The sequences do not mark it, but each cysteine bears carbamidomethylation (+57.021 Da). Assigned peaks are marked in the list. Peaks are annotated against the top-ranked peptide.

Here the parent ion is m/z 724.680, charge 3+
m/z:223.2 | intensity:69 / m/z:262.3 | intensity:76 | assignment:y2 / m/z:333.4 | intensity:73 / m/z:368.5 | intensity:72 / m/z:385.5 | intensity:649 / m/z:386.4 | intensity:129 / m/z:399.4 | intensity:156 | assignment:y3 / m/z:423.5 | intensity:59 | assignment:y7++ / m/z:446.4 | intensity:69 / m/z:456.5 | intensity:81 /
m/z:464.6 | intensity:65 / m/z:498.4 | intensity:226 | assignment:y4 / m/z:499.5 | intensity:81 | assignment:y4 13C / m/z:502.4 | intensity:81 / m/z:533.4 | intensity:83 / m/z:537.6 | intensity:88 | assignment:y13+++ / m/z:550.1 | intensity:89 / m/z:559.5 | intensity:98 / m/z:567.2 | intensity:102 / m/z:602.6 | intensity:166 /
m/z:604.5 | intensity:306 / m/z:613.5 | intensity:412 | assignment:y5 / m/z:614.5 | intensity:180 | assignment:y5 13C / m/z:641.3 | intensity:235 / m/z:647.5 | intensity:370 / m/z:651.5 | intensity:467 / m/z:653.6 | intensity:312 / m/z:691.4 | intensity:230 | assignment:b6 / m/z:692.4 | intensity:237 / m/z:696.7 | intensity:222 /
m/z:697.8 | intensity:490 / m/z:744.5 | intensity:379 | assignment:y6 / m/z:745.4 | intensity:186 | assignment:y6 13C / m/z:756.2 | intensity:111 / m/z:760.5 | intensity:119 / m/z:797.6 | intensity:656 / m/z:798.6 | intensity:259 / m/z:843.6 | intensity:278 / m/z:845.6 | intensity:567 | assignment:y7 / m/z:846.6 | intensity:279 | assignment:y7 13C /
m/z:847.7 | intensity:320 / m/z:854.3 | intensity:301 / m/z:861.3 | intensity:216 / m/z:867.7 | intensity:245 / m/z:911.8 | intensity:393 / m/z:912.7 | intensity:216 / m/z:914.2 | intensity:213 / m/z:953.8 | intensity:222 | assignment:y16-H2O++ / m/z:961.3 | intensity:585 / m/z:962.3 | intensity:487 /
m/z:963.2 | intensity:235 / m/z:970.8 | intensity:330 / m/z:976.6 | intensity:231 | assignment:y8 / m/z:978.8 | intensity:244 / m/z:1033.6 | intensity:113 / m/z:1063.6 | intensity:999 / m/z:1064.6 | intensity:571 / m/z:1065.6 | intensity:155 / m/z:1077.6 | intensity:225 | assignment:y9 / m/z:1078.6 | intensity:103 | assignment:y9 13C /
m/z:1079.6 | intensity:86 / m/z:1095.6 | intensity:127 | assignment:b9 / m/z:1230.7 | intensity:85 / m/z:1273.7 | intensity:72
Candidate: TM(ox)NSLKQLYTMTMDVHSR (99%)
PTMs: oxidation on M2
Chemical formula: C90H150N26O30S3
Calculated mass: 2171.0173 Da
Intensity explained: 25%
Bonds covered: 10 of 17
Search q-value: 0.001
Protein match: RNA cytidine acetyltransferase (NAT10, A0A8V1A820)
Position in protein: 153-170
Neutral mass: 2171.018 Da
Order not fixed by the main ion series: T1-L5, Q7-Y9, S17-R18

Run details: Organism of origin: Gallus gallus. Protein cleavage by trypsin. Spectra from LTQ Orbitrap Velos. MS2 resolution: low (0.5 m/z tolerance).